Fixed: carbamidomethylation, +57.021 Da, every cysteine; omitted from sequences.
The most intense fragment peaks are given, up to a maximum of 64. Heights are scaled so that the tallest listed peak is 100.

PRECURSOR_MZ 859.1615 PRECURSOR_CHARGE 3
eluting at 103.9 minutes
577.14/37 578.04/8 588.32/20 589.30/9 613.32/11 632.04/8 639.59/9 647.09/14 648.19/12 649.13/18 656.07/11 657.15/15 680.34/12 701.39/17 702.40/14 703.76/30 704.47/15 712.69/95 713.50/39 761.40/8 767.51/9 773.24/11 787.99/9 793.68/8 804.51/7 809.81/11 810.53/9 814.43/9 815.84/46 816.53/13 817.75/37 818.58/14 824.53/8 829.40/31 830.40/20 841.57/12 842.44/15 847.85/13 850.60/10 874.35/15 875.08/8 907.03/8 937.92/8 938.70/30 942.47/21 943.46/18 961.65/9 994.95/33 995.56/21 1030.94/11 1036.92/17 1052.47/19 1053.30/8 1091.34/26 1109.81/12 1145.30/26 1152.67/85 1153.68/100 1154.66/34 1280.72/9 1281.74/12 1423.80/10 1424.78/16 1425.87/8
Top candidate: RNKIIAATIENAQPILQIDNARL - 0.90
Explained intensity: 40% | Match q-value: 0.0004 | Species: Homo sapiens | Precursor neutral mass: 2574.463 Da
Fragment assignments: [(588.32, "y5"), (701.39, "y6"), (829.40, "y7"), (942.47, "y8"), (1152.67, "y10"), (1280.72, "y11"), (767.51, "b7"), (613.32, "b11²⁺"), (1423.80, "b13"), (712.69, "b13²⁺"), (761.40, "b14²⁺"), (817.75, "b15²⁺"), (874.35, "b16²⁺"), (994.95, "b18²⁺"), (815.84, "b22³⁺"), (632.04, "y11-H2O²⁺"), (850.60, "b8-H2O"), (639.59, "b12-H2O²⁺"), (589.30, "y5 13C"), (830.40, "y7 13C")]

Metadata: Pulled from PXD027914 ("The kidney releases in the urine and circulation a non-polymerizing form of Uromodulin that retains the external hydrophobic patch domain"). Sample source (organism): Homo sapiens. Sample details: method: Orbitrap Fusion Lumos, chymotrypsin digest, CID. Proteins were digested with chymotrypsin. How were the ions fragmented? By CID. Fragment m/z values are accurate only to about 0.5.